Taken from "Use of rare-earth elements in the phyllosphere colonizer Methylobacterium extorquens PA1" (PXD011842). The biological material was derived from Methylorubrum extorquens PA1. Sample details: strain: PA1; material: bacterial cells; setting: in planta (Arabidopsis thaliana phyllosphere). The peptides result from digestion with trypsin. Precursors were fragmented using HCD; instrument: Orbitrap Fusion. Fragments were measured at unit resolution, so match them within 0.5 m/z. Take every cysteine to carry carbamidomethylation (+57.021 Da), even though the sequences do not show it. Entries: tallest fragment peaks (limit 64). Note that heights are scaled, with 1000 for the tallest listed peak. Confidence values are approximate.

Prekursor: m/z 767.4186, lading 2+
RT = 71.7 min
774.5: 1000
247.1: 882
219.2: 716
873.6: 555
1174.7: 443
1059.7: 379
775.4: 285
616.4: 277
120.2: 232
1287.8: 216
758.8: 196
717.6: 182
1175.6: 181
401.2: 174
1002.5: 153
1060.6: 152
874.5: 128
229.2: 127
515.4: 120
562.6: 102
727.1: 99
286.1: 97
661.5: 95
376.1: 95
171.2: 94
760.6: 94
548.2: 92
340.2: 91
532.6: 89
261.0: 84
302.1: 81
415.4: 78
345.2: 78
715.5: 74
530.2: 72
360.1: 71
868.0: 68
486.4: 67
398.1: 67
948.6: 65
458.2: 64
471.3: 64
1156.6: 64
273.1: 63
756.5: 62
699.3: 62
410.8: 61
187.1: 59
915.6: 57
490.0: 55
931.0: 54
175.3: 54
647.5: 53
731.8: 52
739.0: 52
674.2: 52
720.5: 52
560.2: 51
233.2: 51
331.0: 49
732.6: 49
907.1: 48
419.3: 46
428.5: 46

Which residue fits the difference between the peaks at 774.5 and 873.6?
A difference of 99.1 is observed; it matches valine (V), residue mass 99.1.

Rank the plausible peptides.
VFIDGEVGTTGLGIR - secure

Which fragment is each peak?
774.5 is y8, 247.1 is b2, 219.2 is a2, 873.6 is y9, 1174.7 is y12, 1059.7 is y11, 775.4 is y8 isotope, 616.4 is y6, 120.2 is immonium F, 1287.8 is y13, 758.8 is precursor-H2O(2+), 717.6 is y7, 1175.6 is y12 isotope, 1002.5 is y10 or b10-NH3, 1060.6 is y11 isotope, 874.5 is y9 isotope, 229.2 is b2-H2O, 515.4 is y5, 661.5 is b6, 345.2 is y3, 756.5 is y8-H2O, 175.3 is y1